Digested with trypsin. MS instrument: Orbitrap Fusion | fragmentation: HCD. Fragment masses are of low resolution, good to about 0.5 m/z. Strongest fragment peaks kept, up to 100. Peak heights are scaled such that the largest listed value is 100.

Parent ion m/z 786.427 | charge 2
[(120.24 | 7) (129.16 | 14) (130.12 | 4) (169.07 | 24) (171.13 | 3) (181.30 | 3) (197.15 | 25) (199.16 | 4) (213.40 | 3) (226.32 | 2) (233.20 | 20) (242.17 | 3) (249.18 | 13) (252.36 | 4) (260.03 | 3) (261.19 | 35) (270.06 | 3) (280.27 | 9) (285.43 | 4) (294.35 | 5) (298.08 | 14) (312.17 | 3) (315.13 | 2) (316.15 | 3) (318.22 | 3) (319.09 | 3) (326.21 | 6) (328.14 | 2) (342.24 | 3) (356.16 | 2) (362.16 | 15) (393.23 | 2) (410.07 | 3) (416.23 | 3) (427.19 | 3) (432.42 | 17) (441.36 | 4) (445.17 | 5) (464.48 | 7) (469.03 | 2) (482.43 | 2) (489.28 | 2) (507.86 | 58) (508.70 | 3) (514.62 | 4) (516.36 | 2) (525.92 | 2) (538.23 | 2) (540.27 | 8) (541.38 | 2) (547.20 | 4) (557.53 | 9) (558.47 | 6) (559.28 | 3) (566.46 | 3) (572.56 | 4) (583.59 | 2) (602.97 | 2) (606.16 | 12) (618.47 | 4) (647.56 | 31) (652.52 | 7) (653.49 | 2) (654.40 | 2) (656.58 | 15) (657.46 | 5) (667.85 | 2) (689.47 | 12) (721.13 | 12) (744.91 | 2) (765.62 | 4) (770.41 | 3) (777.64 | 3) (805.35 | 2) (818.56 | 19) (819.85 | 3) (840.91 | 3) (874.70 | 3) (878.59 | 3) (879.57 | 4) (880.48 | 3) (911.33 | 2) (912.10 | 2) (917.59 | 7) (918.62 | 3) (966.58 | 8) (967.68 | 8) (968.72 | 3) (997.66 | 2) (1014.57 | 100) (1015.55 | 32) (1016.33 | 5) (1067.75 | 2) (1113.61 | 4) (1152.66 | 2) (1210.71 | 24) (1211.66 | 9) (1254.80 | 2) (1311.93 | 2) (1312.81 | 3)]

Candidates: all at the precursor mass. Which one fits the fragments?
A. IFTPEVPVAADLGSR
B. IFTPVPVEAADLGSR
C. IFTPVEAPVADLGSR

Result: B, IFTPVPVEAADLGSR. Matched b and y ion counts: 13 for A, 19 for B and 15 for C.

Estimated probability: 99%
Labelled peaks:
* 1014.57 = y10
* 507.86 = y10++
* 261.19 = b2
* 1015.55 = y10 13C
* 647.56 = y13-H2O++
* 1210.71 = y12
* 233.20 = a2
* 818.56 = y8
* 432.42 = y4
* 362.16 = b3
* 656.58 = y13++
* 606.16 = y12++
* 689.47 = y7
* 721.13 = y14-H2O++
* 557.53 = y11++
* 1211.66 = y12 13C
* 540.27 = b5-H2O
* 120.24 = immonium F
* 917.59 = y9
* 1113.61 = y11
* 547.20 = y5
* 441.36 = b4-H2O
* 618.47 = y6
* 918.62 = y9 13C
* 541.38 = b5-H2O 13C